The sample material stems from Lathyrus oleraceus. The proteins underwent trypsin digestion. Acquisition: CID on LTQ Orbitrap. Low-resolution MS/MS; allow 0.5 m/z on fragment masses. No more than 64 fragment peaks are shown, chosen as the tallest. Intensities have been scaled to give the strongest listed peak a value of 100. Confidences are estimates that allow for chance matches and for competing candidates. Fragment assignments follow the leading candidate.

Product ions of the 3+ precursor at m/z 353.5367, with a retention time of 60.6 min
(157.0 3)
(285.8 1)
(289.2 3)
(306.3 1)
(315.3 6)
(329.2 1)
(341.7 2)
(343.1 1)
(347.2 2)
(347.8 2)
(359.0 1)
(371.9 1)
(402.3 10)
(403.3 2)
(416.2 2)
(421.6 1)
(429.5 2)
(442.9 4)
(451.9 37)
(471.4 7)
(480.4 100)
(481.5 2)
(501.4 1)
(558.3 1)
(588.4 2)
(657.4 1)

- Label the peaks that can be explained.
  y2 289.2 | y3 402.3 | y5 588.4 | y8²⁺ 451.9 | y9²⁺ 480.4 | b6 558.3 | b7 657.4 | prec-H2O³⁺ 347.8 | y3 13C 403.3

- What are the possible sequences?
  {"VGADKSVINR": "near certain"}